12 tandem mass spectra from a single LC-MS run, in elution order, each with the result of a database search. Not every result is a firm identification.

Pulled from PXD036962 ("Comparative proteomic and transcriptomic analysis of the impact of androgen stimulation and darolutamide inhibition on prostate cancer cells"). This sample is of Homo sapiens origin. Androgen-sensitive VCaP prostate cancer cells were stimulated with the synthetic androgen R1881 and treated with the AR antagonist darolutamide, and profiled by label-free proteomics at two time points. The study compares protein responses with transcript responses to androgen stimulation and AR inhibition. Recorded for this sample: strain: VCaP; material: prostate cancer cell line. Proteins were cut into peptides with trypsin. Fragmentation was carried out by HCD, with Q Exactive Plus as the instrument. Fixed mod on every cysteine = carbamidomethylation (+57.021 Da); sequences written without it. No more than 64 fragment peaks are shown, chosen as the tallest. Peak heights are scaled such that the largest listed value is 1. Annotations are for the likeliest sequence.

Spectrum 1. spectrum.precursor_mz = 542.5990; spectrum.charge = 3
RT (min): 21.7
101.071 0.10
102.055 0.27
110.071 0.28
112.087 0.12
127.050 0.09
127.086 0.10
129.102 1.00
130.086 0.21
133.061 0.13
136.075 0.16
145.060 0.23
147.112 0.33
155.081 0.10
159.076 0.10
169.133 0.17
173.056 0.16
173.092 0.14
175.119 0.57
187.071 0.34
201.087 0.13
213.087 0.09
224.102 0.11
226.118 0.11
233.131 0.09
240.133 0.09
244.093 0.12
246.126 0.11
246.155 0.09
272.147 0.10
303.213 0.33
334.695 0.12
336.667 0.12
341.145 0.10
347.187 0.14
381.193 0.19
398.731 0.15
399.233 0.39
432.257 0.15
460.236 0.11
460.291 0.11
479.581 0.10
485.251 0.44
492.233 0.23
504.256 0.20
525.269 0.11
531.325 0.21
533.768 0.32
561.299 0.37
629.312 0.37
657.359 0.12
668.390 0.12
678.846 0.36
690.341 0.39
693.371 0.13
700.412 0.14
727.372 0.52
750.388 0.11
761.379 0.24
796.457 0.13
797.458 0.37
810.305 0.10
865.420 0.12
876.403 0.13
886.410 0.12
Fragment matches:
- y1, 175.119
- y2, 303.213
- y3, 432.257
- y4, 561.299
- y5, 690.341
- y6, 761.379
- y6++, 381.193
- y7, 876.403
- y10++, 629.312
- y11++, 678.846
- y12++, 727.372
- y12+++, 485.251
- y13+++, 504.256
- b2, 173.056
- b7, 750.388
- b8, 865.420
- y4-H2O++, 272.147
- y5-H2O++, 336.667
- a2, 145.060
- PQN[+0.9840] internal, 341.145
- PVRPQN[+0.9840] internal, 693.371
- imm Q, 101.071
- imm E, 102.055
- imm R-NH3, 112.087
Best match: DGPVRPQN[+0.9840]AEEEKR
Estimated probability: 99%
Mods: deamidation on N8
Elemental formula: C66H108N22O26
Theoretical neutral mass: 1624.7805 Da
Protein's organism: Homo sapiens
Stretches of unproven order: R5-Q7

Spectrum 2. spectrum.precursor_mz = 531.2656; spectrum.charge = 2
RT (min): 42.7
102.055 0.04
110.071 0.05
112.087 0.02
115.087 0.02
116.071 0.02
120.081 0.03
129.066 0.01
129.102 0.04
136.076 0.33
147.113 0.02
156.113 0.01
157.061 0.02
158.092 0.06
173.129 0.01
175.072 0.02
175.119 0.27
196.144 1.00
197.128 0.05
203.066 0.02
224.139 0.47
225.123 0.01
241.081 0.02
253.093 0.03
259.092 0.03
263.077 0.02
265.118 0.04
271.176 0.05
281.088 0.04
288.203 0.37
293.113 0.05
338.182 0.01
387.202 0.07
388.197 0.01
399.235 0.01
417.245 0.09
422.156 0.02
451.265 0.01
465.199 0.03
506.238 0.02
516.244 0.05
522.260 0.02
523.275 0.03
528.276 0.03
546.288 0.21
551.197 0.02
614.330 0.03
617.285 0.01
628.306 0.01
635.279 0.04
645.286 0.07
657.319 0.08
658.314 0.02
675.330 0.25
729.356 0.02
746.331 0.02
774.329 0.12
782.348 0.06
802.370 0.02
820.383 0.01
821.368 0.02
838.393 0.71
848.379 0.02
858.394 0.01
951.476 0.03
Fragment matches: -
Best match: not identified

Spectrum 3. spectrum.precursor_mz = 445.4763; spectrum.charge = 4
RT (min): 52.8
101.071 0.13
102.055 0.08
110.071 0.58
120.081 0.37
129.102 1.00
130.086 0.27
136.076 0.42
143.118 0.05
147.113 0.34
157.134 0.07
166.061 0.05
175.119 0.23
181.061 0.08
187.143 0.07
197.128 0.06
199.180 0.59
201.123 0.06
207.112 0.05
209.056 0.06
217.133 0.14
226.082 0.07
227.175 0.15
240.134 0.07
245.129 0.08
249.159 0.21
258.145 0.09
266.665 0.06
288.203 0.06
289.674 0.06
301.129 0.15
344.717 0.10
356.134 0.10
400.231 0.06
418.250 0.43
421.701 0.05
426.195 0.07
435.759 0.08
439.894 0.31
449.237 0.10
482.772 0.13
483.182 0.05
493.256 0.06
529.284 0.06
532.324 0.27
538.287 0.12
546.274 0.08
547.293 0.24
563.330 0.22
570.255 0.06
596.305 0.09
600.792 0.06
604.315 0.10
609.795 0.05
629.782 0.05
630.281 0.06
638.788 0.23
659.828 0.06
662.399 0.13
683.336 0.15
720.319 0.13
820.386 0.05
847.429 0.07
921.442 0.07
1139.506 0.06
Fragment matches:
- y1, 147.113
- y4, 449.237
- y5, 596.305
- y6, 683.336
- y7, 820.386
- y8, 921.442
- y9, 1139.506
- y9++, 570.255
- y10++, 638.788
- y10+++, 426.195
- y11++, 720.319
- b2, 227.175
- y1-H2O, 129.102
- y1-NH3, 130.086
- y2-NH3, 258.145
- y10-H2O++, 629.782
- y10-NH3++, 630.281
- a2, 199.180
- YH internal, 301.129
- HW[+31.9898] internal, 356.134
- imm Q, 101.071
- imm H, 110.071
- imm F, 120.081
- imm Y, 136.076
Best match: LILYHW[+31.9898]THSFSSQK
Estimated probability: 90%
Mods: dioxidation on W6
Elemental formula: C83H119N21O23
Theoretical neutral mass: 1777.8788 Da
Protein's organism: Homo sapiens
Stretches of unproven order: S11-Q13

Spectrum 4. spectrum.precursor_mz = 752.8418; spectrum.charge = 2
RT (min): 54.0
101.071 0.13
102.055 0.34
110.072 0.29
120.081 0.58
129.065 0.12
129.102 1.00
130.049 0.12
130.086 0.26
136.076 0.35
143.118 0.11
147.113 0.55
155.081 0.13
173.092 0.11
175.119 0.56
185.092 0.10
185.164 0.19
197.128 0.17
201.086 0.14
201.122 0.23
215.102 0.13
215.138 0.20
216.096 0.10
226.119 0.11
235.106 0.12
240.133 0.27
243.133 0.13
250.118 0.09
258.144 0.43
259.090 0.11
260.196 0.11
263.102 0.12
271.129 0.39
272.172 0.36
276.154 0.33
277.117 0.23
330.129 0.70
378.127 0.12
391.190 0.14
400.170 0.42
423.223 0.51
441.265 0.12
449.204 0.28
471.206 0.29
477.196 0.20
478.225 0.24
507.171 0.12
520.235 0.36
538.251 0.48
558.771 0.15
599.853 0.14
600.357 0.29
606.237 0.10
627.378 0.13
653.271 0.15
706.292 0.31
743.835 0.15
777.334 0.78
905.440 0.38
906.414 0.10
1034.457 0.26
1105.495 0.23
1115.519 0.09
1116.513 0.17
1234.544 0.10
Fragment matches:
- y1, 175.119
- y3, 391.190
- y4, 520.235
- y6, 706.292
- y7, 777.334
- y8, 905.440
- y9, 1034.457
- y10, 1105.495
- y11, 1234.544
- b2, 271.129
- b3, 400.170
- b4, 471.206
- a2, 243.133
- p-H2O++, 743.835
- EEA internal, 330.129
- imm E, 102.055
Best match: [+27.9949]-LEEAEKAADESER
Estimated probability: 85%
Mods: formylation on the N-terminus
Elemental formula: C60H97N17O28
Theoretical neutral mass: 1503.6689 Da
Stretches of unproven order: L1-E2, A8-D9, S11-E12

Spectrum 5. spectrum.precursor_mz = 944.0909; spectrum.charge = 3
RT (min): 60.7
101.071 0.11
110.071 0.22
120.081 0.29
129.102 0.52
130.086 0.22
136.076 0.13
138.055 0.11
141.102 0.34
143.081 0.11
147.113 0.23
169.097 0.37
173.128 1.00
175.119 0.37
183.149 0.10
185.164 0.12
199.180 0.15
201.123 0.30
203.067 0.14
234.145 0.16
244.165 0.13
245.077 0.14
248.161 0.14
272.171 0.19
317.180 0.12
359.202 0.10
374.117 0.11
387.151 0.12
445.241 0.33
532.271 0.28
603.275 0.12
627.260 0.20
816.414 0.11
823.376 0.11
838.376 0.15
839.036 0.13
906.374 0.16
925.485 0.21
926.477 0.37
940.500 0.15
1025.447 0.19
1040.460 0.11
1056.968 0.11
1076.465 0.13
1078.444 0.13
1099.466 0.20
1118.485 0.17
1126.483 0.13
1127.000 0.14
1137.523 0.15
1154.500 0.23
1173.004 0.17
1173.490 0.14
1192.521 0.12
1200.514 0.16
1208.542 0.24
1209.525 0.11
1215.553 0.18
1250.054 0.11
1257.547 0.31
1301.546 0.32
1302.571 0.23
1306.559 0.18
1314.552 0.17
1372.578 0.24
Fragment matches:
- y1, 147.113
- y2, 248.161
- y7, 823.376
- y10, 1137.523
- y11, 1208.542
- y16++, 906.374
- y20++, 1099.466
- y21++, 1173.004
- b2, 203.067
- y1-H2O, 129.102
- y1-NH3, 130.086
- b12-H2O, 1257.547
- imm F, 120.081
Best match: SDLPAFSAEVEEESEAGKESEETETK with an M+2 precursor
Estimated probability: 90%
Mods: none
Elemental formula: C117H182N28O53
Theoretical neutral mass: 2827.2407 Da
Protein's organism: Homo sapiens
Stretches of unproven order: S1-D2, L3-A5, S7-V10, E11-E15, G17-E19, S20-E24

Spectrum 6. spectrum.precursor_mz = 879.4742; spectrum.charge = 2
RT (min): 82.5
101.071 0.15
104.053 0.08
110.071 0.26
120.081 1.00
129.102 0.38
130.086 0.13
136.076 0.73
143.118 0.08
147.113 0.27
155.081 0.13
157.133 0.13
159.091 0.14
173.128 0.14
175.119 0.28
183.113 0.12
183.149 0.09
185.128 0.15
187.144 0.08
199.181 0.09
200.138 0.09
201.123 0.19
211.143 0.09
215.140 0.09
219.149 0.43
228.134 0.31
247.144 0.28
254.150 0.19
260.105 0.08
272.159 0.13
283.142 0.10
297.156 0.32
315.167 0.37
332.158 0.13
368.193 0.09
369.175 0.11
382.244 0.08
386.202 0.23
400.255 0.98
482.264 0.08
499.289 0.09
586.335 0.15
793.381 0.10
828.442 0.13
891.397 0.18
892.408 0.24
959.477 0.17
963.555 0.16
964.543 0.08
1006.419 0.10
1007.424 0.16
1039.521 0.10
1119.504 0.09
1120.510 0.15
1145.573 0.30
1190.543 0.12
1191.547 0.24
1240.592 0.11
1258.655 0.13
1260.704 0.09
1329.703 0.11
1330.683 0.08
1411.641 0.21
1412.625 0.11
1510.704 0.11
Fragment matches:
- y1, 147.113
- y4, 400.255
- y5, 586.335
- y7, 828.442
- y8, 959.477
- y10, 1145.573
- y11, 1258.655
- y12, 1329.703
- b2, 228.134
- b3, 315.167
- b5, 499.289
- y1-H2O, 129.102
- y1-NH3, 130.086
- y4-H2O, 382.244
- b3-H2O, 297.156
- b5-NH3, 482.264
- a2, 200.138
- PGV internal, 254.150
- SLA internal, 272.159
- NSLA internal, 386.202
- imm Q, 101.071
- imm M, 104.053
- imm W, 159.091
Best match: LNSLAISVMNQWPGVK with an M+1 precursor
Estimated probability: 99%
Mods: none
Elemental formula: C79H129N21O22S
Theoretical neutral mass: 1755.9342 Da
Protein's organism: Homo sapiens
Stretches of unproven order: L1-N2, S7-V8, N10-Q11, P13-V15

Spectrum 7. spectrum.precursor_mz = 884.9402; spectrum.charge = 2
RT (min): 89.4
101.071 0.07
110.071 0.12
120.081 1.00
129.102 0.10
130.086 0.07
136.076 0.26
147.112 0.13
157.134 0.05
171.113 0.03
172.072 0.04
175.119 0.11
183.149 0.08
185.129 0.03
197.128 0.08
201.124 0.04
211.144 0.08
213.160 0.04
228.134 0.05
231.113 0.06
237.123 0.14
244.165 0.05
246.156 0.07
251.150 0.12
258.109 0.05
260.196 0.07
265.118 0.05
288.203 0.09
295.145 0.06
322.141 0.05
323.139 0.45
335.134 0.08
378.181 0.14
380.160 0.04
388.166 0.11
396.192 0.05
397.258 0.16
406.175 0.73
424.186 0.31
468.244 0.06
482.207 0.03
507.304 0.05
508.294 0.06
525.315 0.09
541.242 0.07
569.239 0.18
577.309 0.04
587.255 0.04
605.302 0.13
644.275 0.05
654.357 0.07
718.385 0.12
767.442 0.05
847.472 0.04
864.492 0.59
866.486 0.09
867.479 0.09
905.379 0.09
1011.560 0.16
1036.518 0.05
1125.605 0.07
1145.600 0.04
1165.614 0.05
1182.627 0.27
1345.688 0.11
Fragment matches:
- y1, 147.112
- y2, 260.196
- y3, 397.258
- y4, 525.315
- y5, 654.357
- y6, 767.442
- y7, 864.492
- y8, 1011.560
- y9, 1125.605
- y10, 1182.627
- y11, 1345.688
- b2, 323.139
- b3, 424.186
- b4, 587.255
- b5, 644.275
- b7, 905.379
- y1-H2O, 129.102
- y1-NH3, 130.086
- y4-H2O, 507.304
- y7-NH3, 847.472
- b3-H2O, 406.175
- b4-H2O, 569.239
- a2, 295.145
- a3, 396.192
- GN internal, 172.072
- PL-CO internal, 183.149
- PL internal, 211.144
- TY-CO internal, 237.123
- HL internal, 251.150
- EQ internal, 258.109
- TY internal, 265.118
- TYG internal, 322.141
- YGN internal, 335.134
- PLEQ internal, 468.244
- YGNF internal, 482.207
- PLEQH internal, 605.302
- PLEQHL internal, 718.385
- imm Q, 101.071
- imm H, 110.071
- imm F, 120.081
- imm Y, 136.076
Best match: [+27.9949]-FFTYGNFPLEQHLK
Estimated probability: 85%
Mods: formylation on the N-terminus
Elemental formula: C86H117N19O22
Theoretical neutral mass: 1767.8621 Da
Protein's organism: Homo sapiens
Stretches of unproven order: F1-F2

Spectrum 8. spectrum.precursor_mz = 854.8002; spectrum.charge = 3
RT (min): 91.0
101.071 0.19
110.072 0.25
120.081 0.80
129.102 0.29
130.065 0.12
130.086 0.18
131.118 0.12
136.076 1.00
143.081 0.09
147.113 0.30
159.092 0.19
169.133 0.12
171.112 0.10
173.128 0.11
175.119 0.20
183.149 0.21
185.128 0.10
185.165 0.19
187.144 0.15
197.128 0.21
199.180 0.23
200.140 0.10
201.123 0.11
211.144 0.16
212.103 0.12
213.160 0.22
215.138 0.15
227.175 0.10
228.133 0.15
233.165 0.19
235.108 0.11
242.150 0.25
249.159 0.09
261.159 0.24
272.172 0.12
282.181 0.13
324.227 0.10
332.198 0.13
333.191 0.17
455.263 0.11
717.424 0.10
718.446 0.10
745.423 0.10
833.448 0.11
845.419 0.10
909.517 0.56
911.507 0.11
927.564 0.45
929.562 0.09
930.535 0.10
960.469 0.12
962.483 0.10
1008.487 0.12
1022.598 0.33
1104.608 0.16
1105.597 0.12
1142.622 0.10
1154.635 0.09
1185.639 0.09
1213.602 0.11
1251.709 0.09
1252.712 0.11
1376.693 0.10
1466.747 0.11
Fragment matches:
- y1, 147.113
- y2, 333.191
- y6, 717.424
- y8, 927.564
- b2, 143.081
- b9, 909.517
- b9++, 455.263
- b10, 1022.598
- y1-H2O, 129.102
- y1-NH3, 130.086
- b3-H2O, 212.103
- b7-H2O++, 332.198
- PLA internal, 282.181
- imm Y, 136.076
- imm W, 159.092
Best match: AASVRPVLDIYSASGM[+15.9949]PLASLLWK with an M+1 precursor
Estimated probability: 90%
Mods: oxidation on M16
Elemental formula: C117H189N29O33S
Theoretical neutral mass: 2560.3723 Da
Protein's organism: Homo sapiens
Stretches of unproven order: S3-D9, Y11-M16, P17-L18, A19-L22

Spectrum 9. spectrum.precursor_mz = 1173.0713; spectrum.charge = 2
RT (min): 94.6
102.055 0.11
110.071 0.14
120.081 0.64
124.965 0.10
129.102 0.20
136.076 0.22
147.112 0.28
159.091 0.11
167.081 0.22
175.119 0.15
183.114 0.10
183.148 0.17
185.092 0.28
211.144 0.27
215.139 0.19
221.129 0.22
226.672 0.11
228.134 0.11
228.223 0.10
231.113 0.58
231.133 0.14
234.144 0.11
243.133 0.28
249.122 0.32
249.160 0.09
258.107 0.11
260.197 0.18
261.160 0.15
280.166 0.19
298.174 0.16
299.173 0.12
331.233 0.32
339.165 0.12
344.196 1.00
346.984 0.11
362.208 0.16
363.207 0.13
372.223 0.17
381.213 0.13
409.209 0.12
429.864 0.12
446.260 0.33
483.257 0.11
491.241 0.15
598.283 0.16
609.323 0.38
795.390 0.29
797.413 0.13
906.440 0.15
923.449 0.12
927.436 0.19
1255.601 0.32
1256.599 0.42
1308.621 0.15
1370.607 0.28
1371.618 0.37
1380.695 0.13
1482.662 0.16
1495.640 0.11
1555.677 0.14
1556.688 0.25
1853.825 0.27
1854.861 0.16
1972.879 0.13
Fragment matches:
- y1, 147.112
- y2, 260.197
- y3, 331.233
- y4, 446.260
- y5, 609.323
- y6, 795.390
- y7, 923.449
- y10, 1255.601
- b2, 249.122
- b3, 362.208
- b4, 491.241
- y1-H2O, 129.102
- y7-NH3, 906.440
- b2-H2O, 231.113
- b3-H2O, 344.196
- a2, 221.129
- PS-H2O internal, 167.081
- PS internal, 185.092
- TL internal, 215.139
- LE internal, 243.133
- PSL-H2O internal, 280.166
- PSL internal, 298.174
- PSLGQ internal, 483.257
- PSLGQN[+0.9840] internal, 598.283
- imm E, 102.055
- imm F, 120.081
- imm Y, 136.076
- imm W, 159.091
- y10 M+1, 1256.599
Best match: FTLEPSLGQN[+0.9840]GFQQWYDALK with an M+2 precursor
Estimated probability: 85%
Mods: deamidation on N10
Elemental formula: C109H155N25O33
Theoretical neutral mass: 2342.1219 Da
Protein's organism: Homo sapiens
Stretches of unproven order: F1-T2, P5-N10, G11-Q13

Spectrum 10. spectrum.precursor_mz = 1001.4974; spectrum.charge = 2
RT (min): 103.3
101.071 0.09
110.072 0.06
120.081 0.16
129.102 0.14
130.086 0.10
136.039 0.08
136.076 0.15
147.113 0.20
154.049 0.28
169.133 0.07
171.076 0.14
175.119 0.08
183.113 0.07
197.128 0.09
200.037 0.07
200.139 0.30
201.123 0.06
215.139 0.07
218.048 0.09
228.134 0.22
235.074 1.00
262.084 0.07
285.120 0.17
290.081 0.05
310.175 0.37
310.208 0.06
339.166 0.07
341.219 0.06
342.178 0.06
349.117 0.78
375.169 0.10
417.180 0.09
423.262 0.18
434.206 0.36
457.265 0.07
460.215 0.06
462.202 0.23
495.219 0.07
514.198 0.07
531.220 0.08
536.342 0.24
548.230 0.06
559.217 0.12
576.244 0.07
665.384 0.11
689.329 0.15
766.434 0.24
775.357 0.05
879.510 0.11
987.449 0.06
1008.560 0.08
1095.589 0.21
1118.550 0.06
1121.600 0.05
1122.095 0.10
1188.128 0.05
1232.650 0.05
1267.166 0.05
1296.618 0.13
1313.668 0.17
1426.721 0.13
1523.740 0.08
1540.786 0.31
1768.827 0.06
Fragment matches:
- y1, 147.113
- y2, 310.175
- y3, 423.262
- y4, 536.342
- y5, 665.384
- y6, 766.434
- y7, 879.510
- y8, 1008.560
- y9, 1095.589
- y10, 1313.668
- y12, 1540.786
- b2, 235.074
- b3, 349.117
- b4, 462.202
- b5, 576.244
- b6, 689.329
- y1-H2O, 129.102
- y1-NH3, 130.086
- b2-CH4SO, 171.076
- b3-CH4SO, 285.120
- b5-NH3, 559.217
- a4, 434.206
- IT-H2O internal, 197.128
- NI-CO internal, 200.139
- IT internal, 215.139
- NI internal, 228.134
- M[+15.9949]N internal, 262.084
- INL internal, 341.219
- NIN internal, 342.178
- M[+15.9949]NI internal, 375.169
- ITEL internal, 457.265
- LW[+31.9898]SE internal, 548.230
- imm Y, 136.076
Best match: SM[+15.9949]NINLW[+31.9898]SEITELLYK
Estimated probability: 90%
Mods: oxidation on M2 and dioxidation on W7
Elemental formula: C89H140N20O30S
Theoretical neutral mass: 2000.9765 Da
Protein's organism: Homo sapiens
Stretches of unproven order: S1-M2

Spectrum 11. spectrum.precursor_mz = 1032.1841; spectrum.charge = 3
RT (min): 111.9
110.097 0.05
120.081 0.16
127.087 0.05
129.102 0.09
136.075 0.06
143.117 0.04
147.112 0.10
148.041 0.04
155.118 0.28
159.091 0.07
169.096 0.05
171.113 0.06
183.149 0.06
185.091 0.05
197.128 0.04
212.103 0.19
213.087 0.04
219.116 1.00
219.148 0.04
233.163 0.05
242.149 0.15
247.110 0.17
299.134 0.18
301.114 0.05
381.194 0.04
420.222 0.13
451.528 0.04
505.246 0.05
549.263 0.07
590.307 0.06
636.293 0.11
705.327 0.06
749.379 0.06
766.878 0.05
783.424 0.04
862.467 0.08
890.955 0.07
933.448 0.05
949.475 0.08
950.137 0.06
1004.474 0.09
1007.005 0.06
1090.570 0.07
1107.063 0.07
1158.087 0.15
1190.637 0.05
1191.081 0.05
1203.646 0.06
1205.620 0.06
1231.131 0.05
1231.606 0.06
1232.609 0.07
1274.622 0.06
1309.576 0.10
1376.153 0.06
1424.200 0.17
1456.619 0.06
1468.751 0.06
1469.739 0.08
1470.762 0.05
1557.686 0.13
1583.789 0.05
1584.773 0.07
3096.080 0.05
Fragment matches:
- y1, 147.112
- y3, 420.222
- y4, 549.263
- y5, 636.293
- y6, 749.379
- y7, 862.467
- y9, 1090.570
- y10, 1203.646
- y12, 1468.751
- y13, 1583.789
- y18++, 1007.005
- y20++, 1107.063
- y22++, 1231.131
- y23++, 1274.622
- y26+++, 949.475
- b2, 247.110
- y1-H2O, 129.102
- a2, 219.116
- VP internal, 197.128
- PN internal, 212.103
- QI internal, 242.149
- PNS internal, 299.134
- imm F, 120.081
- imm W, 159.091
Best match: M[+15.9949]VPNSSFTSLSSAAIDHQIEVLLSEWSK with an M+2 precursor
Estimated probability: 65%
Competing matches: M[+15.9949]VPN[+0.9840]SSFTSLSSAAIDHQIEVLLSEWSK with an M+1 precursor, probability 30%
Deamidation and a 13C precursor both add about 1 Da.
Protein's organism: Homo sapiens

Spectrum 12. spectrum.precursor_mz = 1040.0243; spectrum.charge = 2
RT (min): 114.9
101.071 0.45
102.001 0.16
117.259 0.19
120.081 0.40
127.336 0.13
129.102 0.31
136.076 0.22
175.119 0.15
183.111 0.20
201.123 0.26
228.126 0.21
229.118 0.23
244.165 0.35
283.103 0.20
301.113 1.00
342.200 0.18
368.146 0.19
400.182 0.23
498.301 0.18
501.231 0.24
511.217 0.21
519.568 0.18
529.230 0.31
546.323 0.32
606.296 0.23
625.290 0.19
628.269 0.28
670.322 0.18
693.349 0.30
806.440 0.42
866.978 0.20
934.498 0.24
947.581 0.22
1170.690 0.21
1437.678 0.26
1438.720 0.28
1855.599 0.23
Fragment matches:
- y5, 546.323
- y7, 806.440
- y8, 934.498
- b3, 301.113
- b4, 400.182
- y1-H2O, 129.102
- b3-H2O, 283.103
- b5-H2O, 511.217
- VEL internal, 342.200
- imm Q, 101.071
- imm F, 120.081
Best match: N[+0.9840]GQVELNEFLQLM[+15.9949]SAIQK
Estimated probability: 85%
Mods: deamidation on N1 and oxidation on M13
Elemental formula: C90H147N23O31S
Theoretical neutral mass: 2078.0354 Da
Protein's organism: Homo sapiens
Stretches of unproven order: N1-Q3, E5-L10, L12-M13, S14-K18